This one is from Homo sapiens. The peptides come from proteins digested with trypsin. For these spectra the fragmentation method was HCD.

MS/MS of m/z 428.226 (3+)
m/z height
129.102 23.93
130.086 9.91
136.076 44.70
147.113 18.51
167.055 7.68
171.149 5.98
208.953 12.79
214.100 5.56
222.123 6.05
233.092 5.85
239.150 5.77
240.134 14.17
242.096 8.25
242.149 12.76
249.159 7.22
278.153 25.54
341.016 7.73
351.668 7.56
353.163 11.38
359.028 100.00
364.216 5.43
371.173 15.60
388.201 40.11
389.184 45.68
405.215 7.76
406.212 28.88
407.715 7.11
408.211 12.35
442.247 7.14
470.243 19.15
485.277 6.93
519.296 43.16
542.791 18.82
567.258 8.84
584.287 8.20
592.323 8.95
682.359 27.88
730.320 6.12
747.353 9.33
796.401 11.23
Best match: QKMVNYIQMK [high, 99%]
PTMs: none
Elemental formula: C56H95N15O15S2
Theoretical neutral mass: 1281.6573 Da
Cleavages seen: 7 of 9
Observed mass: 1281.656 Da
Order not fixed by the main ion series: Q1-M3
Marked peaks: 389.18 = y3-NH3+ | 136.08 = imm. Y | 519.30 = y4+ | 388.20 = b3+ | 406.21 = y3+ | 682.36 = y5+ | 278.15 = y2+ | 129.10 = y1-H2O+ | 470.24 = b4-NH3+ | 147.11 = y1+ | 371.17 = b3-NH3+ | 240.13 = b2-NH3+ | 242.15 = IQ internal | 796.40 = y6+ | 130.09 = y1-NH3+ | 747.35 = b6-NH3+ | 584.29 = b5-NH3+ | 405.22 = YIQ internal | 239.15 = b2-H2O+